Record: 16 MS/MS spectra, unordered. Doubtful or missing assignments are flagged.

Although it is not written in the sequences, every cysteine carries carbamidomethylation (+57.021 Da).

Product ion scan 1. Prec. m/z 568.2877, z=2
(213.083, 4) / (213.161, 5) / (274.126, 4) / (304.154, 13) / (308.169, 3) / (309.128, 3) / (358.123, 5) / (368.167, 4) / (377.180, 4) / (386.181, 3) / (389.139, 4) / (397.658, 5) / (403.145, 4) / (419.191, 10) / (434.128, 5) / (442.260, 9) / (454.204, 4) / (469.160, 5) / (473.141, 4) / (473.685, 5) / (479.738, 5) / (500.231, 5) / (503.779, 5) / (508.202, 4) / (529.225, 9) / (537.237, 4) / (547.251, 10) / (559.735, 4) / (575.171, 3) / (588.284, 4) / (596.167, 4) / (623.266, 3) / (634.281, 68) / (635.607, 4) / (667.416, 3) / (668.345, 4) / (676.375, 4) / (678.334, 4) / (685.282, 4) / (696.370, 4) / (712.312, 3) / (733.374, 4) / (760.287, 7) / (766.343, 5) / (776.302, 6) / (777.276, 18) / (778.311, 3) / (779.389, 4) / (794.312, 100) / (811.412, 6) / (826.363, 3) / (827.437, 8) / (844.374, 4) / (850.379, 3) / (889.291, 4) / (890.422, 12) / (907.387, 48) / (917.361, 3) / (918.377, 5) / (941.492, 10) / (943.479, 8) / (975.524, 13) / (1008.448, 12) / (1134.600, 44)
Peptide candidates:
- GHNCPKPVLN - 0.50
Measured neutral mass: 1134.561 Da
Fragment annotation: {"890.42": "b8", "941.49": "y8", "442.26": "y4", "827.44": "y7", "469.16": "b4", "309.13": "b3", "667.42": "y6"}

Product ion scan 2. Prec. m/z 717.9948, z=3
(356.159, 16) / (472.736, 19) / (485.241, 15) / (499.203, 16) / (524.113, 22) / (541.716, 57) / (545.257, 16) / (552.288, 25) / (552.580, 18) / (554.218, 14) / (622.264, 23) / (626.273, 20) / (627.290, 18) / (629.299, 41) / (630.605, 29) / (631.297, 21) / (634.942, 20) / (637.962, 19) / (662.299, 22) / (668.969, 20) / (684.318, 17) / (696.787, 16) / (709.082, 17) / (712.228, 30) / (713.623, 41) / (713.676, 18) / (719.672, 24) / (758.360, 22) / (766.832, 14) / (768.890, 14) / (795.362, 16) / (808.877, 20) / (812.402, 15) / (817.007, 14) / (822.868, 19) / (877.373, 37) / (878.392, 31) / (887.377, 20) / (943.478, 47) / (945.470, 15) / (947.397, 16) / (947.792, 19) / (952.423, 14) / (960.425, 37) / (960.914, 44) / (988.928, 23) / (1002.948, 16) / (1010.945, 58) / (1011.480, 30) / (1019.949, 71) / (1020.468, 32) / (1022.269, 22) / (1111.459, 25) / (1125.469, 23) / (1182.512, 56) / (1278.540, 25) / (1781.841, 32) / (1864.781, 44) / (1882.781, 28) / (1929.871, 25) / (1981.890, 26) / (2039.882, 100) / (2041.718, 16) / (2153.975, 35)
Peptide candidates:
- LGVEPSHDDCVSVQHVCTI - 0.90
Chemical formula: C89H142N26O32S2 | Theoretical neutral mass: 2150.9725 Da | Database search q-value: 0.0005 | Measured neutral mass: 2150.963 Da
Fragment annotation: {"1019.95": "y18 2+", "1010.95": "b18 2+", "943.48": "y8", "1864.78": "y16-H2O", "629.30": "y5", "960.43": "b17 2+", "877.37": "y15 2+", "1882.78": "y16", "1981.89": "y17", "1278.54": "b12-H2O"}

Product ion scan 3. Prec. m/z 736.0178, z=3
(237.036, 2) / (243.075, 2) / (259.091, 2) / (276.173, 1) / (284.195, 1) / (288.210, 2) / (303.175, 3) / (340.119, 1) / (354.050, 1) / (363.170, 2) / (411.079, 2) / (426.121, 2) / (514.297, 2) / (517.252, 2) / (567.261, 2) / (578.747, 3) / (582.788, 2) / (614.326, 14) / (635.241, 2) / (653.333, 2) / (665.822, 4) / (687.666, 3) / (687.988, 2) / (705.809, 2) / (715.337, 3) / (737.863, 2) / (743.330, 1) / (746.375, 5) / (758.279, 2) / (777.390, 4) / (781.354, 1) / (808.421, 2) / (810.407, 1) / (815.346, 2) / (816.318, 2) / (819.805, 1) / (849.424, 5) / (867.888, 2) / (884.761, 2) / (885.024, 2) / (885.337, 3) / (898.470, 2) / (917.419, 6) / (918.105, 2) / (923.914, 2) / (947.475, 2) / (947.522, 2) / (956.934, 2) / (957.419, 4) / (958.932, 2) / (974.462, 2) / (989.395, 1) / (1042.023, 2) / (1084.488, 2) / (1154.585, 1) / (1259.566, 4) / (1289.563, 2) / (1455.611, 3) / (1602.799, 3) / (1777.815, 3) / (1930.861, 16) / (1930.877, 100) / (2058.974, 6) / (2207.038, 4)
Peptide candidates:
- FKPGESSFVEEVAYPVDQR with a sodium ion in place of a proton (+21.982 Da) (unlocalised) - 0.40
Measured neutral mass: 2205.032 Da
Fragment annotation: {"1930.88": "y17", "614.33": "y5", "2058.97": "y18", "917.42": "y16 2+", "957.42": "y17-NH3 2+", "777.39": "y6", "1259.57": "b11", "303.18": "y2", "715.34": "b13 2+", "956.93": "y17-H2O 2+", "259.09": "internal EE", "276.17": "b2"}

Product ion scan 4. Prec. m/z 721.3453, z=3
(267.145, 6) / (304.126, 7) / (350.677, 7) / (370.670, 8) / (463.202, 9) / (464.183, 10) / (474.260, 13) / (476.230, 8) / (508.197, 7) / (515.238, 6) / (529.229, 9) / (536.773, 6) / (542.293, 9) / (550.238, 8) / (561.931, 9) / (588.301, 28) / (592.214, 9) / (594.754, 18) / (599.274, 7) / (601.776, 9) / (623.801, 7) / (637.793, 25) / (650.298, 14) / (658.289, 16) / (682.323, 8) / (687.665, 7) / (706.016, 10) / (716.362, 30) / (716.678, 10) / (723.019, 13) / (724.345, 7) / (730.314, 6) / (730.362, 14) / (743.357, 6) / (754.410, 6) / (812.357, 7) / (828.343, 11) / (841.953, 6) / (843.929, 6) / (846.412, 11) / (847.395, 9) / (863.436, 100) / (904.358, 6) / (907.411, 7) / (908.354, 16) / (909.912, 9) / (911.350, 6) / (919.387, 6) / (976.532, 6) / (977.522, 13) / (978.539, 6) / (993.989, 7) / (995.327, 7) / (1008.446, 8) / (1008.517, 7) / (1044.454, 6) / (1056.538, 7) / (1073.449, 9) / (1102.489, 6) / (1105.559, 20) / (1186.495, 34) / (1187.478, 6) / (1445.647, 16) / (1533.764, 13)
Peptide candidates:
- HMKDDTESLEIFQNEVAR - 0.90
Chemical formula: C91H144N26O33S | Theoretical neutral mass: 2161.0110 Da | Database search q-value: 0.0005 | Measured neutral mass: 2161.014 Da
Fragment annotation: {"863.44": "y7", "1186.50": "b10", "716.36": "y6", "588.30": "y5", "1105.56": "y9", "650.30": "b11 2+", "474.26": "y4", "846.41": "y7-NH3", "464.18": "b8-NH3 2+", "529.23": "b9 2+", "976.53": "y8"}

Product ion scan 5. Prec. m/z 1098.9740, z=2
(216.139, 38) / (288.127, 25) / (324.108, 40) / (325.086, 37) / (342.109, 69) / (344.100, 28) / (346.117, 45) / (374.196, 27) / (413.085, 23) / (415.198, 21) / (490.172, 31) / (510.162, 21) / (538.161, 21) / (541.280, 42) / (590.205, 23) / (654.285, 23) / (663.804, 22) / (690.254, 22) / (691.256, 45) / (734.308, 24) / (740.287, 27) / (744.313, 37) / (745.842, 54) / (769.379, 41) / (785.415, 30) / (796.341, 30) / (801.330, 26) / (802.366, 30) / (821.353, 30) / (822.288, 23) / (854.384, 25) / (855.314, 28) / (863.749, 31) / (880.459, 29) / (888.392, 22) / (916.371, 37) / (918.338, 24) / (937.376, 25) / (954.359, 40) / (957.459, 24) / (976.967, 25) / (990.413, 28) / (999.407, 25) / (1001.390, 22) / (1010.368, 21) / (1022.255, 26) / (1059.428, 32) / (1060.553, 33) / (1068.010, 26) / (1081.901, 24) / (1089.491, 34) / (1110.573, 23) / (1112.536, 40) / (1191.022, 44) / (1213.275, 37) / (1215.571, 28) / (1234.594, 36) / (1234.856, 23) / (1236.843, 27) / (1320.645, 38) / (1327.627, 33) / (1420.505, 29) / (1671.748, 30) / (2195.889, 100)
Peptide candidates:
- TLIPVCADNQMTYYNACY - 0.60
Measured neutral mass: 2195.933 Da
Fragment annotation: {"342.11": "y2", "954.36": "y7", "1112.54": "b10", "1327.63": "b12-NH3", "690.25": "y5", "510.16": "y4-NH3"}

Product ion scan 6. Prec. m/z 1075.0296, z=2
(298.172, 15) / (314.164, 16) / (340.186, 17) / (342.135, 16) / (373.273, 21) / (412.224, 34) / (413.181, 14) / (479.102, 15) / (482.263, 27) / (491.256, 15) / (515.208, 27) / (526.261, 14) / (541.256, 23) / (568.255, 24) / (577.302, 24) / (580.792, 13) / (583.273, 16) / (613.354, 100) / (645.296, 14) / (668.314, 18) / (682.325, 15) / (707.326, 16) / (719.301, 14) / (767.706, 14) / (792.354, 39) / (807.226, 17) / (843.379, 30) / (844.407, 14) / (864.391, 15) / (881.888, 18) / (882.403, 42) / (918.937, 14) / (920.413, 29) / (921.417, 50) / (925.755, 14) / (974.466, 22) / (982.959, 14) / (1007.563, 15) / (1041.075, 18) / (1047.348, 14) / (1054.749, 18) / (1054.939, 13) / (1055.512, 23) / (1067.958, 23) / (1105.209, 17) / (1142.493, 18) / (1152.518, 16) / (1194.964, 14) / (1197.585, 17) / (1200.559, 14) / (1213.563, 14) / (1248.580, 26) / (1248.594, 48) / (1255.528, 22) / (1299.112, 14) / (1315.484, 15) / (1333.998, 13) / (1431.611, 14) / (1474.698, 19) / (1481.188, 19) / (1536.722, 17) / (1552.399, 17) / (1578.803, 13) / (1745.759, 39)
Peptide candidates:
- SPLMSEFQSQISSNPELAAI - 0.60
Measured neutral mass: 2148.045 Da
Fragment annotation: {"613.35": "y6", "1248.59": "b11", "792.35": "b7", "1745.76": "b16-NH3", "920.41": "b8", "482.26": "internal PELAA", "1536.72": "b14", "340.19": "internal PEL", "298.17": "b3", "645.30": "b6"}

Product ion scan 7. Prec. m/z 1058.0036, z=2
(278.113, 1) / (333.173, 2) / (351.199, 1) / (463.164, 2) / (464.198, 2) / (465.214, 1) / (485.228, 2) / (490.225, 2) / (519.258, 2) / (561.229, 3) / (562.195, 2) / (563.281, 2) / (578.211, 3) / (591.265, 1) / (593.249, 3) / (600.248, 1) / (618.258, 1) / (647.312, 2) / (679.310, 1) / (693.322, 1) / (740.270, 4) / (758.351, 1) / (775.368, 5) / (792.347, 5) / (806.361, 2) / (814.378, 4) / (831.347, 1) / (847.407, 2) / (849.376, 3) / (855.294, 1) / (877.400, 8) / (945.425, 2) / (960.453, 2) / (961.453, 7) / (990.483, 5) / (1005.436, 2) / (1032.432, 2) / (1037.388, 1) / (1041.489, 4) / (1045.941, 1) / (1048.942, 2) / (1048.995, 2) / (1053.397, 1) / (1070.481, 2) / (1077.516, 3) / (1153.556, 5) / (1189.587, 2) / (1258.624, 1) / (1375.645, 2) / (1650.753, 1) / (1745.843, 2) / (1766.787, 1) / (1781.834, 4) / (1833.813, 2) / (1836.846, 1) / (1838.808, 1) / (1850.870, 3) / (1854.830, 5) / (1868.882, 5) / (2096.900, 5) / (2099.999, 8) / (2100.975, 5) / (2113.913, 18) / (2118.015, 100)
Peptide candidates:
- FVSQTN(deam)GNLYIANVESSDR - 0.85
- FVSQTNGN(deam)LYIANVESSDR - 0.05
The peaks do not settle the modification site.
Chemical formula: C90H139N25O34 | Theoretical neutral mass: 2113.9916 Da | Measured neutral mass: 2113.993 Da
Fragment annotation (first sequence): {"877.40": "y8", "990.48": "y9", "1868.88": "y17", "1153.56": "y10", "1781.83": "y16", "593.25": "y5", "849.38": "b8", "1850.87": "y17-H2O", "563.28": "b5", "1049.00": "parent-H2O 2+", "806.36": "y7", "945.43": "b9-NH3"}

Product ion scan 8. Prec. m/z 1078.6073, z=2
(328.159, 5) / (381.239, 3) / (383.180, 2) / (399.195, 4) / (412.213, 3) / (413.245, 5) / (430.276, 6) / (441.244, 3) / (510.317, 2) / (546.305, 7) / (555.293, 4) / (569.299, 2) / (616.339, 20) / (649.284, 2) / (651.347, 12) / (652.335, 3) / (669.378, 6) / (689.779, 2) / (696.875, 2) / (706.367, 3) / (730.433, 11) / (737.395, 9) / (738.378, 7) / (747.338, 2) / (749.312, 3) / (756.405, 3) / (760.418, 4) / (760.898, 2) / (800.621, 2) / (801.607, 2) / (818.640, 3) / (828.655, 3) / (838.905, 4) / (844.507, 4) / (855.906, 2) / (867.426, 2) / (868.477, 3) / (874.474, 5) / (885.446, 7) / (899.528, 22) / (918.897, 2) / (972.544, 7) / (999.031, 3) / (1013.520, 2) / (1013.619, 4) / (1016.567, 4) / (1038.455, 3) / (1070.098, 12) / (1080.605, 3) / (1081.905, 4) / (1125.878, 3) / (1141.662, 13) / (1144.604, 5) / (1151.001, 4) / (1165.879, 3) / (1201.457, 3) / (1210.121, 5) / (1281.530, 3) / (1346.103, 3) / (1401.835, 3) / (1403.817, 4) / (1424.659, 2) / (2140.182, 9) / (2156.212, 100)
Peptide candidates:
- VNNLGGLSFLELGIIADAAIR - 0.90
Chemical formula: C97H162N26O29 | Theoretical neutral mass: 2155.2001 Da | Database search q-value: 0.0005 | Measured neutral mass: 2155.200 Da
Fragment annotation: {"2156.21": "parent", "899.53": "y9", "616.34": "y6", "1141.66": "y11", "651.35": "b7-NH3", "1070.10": "parent-NH3 2+", "737.40": "b8-H2O", "885.45": "b9-NH3", "738.38": "b8-NH3", "430.28": "y4", "413.25": "y4-NH3", "328.16": "b3", "1144.60": "b11", "555.29": "b6", "399.20": "internal NNLG", "441.24": "b4", "1401.84": "y13"}

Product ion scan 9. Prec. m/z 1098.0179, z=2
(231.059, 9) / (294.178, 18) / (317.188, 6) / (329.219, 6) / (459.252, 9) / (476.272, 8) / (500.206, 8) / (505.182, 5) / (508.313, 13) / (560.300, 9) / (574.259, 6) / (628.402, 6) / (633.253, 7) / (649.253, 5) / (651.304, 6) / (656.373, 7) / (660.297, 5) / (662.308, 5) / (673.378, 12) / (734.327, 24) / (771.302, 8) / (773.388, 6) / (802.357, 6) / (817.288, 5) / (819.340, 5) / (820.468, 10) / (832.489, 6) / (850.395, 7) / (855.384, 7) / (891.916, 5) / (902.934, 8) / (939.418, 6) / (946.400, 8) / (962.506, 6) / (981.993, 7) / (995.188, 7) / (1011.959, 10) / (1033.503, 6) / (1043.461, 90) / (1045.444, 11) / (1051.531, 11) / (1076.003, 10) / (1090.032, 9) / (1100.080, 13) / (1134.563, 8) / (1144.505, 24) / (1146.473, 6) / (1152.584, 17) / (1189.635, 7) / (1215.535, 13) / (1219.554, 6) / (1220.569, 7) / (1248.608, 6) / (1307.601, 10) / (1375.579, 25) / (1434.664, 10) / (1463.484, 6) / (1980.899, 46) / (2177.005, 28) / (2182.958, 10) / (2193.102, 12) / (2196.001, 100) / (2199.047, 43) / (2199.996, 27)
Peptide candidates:
- LTPTIFFCATPPDDGNLCR - 0.99
Chemical formula: C96H147N25O30S2 | Theoretical neutral mass: 2194.0187 Da | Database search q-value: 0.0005 | Measured neutral mass: 2194.021 Da
Fragment annotation: {"1043.46": "y9", "1980.90": "y17", "1375.58": "y12", "1144.51": "y10", "734.33": "y6", "294.18": "b3-H2O", "1152.58": "b10", "508.31": "b5-H2O", "1215.54": "y11", "673.38": "b6", "1051.53": "b9", "820.47": "b7", "946.40": "y8", "1134.56": "b10-H2O", "1033.50": "b9-H2O", "891.92": "y15 2+"}

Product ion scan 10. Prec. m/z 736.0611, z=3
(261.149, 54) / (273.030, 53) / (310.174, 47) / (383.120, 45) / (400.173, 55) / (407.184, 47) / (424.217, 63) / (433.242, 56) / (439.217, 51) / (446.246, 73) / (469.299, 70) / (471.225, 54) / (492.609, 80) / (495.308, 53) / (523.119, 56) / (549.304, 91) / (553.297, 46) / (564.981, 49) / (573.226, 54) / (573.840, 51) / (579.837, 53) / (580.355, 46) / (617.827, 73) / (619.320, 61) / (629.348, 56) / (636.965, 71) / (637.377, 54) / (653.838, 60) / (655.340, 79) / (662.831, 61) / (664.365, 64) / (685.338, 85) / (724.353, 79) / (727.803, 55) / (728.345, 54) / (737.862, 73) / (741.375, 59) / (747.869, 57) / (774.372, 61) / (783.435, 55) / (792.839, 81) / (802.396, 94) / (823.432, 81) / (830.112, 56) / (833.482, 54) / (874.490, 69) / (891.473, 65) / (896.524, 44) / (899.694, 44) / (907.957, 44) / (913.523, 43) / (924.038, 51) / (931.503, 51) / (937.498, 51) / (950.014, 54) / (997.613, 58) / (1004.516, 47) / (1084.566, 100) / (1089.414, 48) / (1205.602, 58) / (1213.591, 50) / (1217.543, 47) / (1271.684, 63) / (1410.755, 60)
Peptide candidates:
- PALPSTQQLSVDSVFVLYNK - 0.60
Measured neutral mass: 2205.161 Da
Fragment annotation: {"1084.57": "y9", "549.30": "b6-H2O", "823.43": "b8", "424.22": "y3", "433.24": "y7-NH3 2+", "783.44": "y6", "310.17": "y5-NH3 2+"}

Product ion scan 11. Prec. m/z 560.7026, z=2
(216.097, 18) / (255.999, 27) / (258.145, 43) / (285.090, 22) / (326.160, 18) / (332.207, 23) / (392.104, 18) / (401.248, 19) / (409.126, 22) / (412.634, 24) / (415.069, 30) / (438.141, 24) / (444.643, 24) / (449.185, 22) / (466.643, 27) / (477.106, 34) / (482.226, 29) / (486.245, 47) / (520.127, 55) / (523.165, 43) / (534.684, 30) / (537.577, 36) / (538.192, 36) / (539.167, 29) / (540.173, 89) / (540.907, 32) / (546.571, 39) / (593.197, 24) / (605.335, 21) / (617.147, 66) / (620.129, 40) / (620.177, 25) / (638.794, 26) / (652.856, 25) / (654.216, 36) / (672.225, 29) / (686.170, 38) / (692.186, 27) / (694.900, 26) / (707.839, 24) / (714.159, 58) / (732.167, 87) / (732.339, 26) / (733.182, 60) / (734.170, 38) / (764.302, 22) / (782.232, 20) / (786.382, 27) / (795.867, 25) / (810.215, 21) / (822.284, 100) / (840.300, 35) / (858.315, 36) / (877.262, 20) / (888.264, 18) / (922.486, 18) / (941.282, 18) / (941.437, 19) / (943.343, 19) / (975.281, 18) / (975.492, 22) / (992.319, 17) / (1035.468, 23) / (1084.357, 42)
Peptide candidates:
- NHESDSSTED - 0.50
Measured neutral mass: 1119.391 Da
Fragment annotation: {"538.19": "y5", "858.32": "b8", "840.30": "b8-H2O"}

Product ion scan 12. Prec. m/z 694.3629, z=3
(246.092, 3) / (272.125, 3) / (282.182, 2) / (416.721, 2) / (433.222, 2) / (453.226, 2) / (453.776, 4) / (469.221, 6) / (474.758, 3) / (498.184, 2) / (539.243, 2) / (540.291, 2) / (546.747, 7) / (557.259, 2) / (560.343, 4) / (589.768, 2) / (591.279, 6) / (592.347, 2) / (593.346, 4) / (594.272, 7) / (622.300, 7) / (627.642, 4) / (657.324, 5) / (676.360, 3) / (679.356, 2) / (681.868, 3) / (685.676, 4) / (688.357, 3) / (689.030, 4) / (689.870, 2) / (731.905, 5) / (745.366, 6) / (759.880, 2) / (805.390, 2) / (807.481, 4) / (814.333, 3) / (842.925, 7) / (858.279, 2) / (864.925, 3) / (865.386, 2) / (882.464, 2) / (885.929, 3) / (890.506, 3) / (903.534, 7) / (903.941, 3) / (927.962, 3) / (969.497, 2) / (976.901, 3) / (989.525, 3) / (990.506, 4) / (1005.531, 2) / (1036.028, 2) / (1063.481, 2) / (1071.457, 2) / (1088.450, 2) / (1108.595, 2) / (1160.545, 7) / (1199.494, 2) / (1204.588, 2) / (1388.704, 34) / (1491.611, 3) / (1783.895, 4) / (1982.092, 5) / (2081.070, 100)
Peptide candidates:
- M(ox)E(-h2o)LLHPLGSDSPITGFLQK - 0.35
Measured neutral mass: 2080.067 Da
Fragment annotation: {"2081.07": "parent", "1388.70": "b13", "622.30": "b5", "903.53": "y8", "1160.55": "b11-H2O", "745.37": "b14 2+", "676.36": "y6-NH3", "903.94": "b17 2+", "681.87": "y13 2+", "688.36": "parent-H2O 3+", "416.72": "b7 2+", "589.77": "b11 2+", "592.35": "y5", "557.26": "internal PLGSDS"}

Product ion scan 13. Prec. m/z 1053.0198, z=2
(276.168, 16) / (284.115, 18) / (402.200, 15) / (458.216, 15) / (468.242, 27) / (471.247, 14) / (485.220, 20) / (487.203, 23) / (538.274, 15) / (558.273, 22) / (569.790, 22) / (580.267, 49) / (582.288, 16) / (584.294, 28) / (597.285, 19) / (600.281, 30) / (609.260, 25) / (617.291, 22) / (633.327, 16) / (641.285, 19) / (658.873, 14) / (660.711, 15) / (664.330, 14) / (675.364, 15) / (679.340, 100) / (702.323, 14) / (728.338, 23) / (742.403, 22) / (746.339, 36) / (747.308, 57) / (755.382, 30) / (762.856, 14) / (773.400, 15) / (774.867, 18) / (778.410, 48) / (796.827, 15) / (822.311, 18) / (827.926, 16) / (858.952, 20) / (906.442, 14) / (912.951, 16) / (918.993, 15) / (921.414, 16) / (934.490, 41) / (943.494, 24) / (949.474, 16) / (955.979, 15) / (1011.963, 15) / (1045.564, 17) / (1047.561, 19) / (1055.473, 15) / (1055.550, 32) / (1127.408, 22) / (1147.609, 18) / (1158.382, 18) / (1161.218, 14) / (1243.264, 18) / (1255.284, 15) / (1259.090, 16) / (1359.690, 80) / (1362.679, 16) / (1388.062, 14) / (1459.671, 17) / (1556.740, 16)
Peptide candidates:
- GMSLN(deam)LEPDNVGVVVFGNDK - 0.85
Chemical formula: C91H145N23O32S | Theoretical neutral mass: 2104.0147 Da | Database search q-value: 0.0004 | Measured neutral mass: 2104.025 Da
Fragment annotation: {"679.34": "y6", "1359.69": "y13", "580.27": "y5", "778.41": "y7", "934.49": "y9", "746.34": "b7", "728.34": "b7-H2O", "617.29": "b6", "1147.61": "y11", "582.29": "internal PDNVGV", "471.25": "internal LN(deam)LE"}

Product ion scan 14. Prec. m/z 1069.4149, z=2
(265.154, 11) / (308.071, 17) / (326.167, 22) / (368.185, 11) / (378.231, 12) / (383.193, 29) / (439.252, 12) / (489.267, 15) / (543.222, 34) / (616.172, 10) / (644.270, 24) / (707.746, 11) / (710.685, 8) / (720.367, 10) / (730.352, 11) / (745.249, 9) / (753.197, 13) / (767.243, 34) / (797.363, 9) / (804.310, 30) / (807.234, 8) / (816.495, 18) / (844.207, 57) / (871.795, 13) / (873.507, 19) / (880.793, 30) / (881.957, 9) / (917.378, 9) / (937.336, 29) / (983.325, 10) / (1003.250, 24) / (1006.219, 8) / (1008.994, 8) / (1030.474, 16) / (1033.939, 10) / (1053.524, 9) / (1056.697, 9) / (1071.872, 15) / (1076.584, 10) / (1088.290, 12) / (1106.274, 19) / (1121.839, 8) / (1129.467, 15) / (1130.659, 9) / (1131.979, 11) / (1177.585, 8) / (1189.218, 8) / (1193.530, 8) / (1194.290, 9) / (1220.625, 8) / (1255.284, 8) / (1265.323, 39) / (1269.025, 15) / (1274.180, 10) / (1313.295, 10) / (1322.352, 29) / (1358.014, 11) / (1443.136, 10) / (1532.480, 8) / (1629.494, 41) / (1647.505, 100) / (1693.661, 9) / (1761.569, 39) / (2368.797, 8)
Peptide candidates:
- M(ox)CSCCECTCGPIDILFV - 0.85
Chemical formula: C85H136N22O30S6 | Theoretical neutral mass: 2136.8117 Da | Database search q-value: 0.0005 | Measured neutral mass: 2136.815 Da
Fragment annotation: {"1647.51": "b13", "844.21": "b6", "1629.49": "b13-H2O", "1265.32": "b9", "383.19": "internal GPID", "1322.35": "b10", "873.51": "y8", "816.50": "y7", "308.07": "b2", "489.27": "internal DILF", "265.15": "y2", "1532.48": "b12"}

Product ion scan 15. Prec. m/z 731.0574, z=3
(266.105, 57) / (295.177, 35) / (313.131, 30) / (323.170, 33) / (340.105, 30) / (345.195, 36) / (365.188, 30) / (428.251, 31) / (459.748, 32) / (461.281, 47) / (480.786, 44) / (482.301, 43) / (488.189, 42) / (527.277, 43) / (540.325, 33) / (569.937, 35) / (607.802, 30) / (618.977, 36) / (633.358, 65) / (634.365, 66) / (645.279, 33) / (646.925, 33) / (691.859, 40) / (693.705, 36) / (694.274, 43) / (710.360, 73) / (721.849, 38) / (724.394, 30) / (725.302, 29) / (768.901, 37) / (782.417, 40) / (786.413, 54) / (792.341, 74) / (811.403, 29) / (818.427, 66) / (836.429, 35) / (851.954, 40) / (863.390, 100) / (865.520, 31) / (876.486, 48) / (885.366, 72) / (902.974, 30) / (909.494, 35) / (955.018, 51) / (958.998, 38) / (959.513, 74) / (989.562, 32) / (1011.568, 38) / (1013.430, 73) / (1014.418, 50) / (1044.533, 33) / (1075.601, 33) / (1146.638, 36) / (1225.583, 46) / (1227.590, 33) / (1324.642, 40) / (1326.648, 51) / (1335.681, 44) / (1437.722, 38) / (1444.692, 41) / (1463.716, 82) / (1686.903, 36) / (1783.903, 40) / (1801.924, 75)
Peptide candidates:
- NPAFKPVLVVIQAGDDNLMK + a sodium ion in place of a proton (+21.982 Da) (site open) - 0.40
Measured neutral mass: 2190.150 Da
Fragment annotation: {"710.36": "y13-H2O 2+", "1013.43": "y9", "885.37": "y8", "786.41": "b15 2+", "955.02": "y17 2+", "1225.58": "y11", "1324.64": "y12", "1783.90": "b17-NH3", "1437.72": "y13", "768.90": "y14 2+", "1686.90": "b16"}

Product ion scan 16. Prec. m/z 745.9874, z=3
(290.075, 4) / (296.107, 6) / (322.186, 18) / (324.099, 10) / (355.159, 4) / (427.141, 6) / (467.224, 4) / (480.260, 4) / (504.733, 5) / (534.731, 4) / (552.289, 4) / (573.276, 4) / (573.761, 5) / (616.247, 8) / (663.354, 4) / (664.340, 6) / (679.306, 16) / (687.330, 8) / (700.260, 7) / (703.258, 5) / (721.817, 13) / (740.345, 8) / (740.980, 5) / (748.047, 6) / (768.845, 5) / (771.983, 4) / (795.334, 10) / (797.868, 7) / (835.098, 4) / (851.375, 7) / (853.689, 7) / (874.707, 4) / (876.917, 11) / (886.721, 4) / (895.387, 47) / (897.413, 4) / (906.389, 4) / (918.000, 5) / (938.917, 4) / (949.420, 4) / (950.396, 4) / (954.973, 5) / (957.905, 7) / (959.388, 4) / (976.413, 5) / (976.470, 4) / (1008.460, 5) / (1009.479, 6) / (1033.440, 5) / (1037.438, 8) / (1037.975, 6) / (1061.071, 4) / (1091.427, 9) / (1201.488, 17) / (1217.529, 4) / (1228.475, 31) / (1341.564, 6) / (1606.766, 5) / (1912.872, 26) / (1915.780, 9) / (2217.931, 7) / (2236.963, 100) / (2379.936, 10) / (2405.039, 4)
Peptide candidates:
- YCCEHLLDHITN(deam)NQDFR - 0.95
Chemical formula: C94H138N28O32S2 | Theoretical neutral mass: 2234.9473 Da | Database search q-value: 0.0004 | Measured neutral mass: 2234.940 Da
Fragment annotation: {"895.39": "y7", "1228.48": "b9", "1912.87": "y15", "322.19": "y2", "679.31": "y5", "721.82": "b11 2+", "876.92": "y14 2+", "324.10": "b2", "1091.43": "b8", "687.33": "y11 2+", "957.91": "b15 2+", "427.14": "internal CEH", "1341.56": "b10", "296.11": "a2", "976.41": "b7", "1606.77": "y13-NH3", "1008.46": "y8", "504.73": "y8 2+", "467.22": "internal DHIT", "573.28": "y9 2+"}

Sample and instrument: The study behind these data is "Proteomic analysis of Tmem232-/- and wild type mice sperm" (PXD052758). The sample was taken from Mus musculus. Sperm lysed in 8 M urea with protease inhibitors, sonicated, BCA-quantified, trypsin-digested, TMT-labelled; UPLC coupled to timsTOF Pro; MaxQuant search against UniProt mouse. The protease here was trypsin. The data come from timsTOF Pro. The software merged each recognised isotope cluster into one peak at charge 1.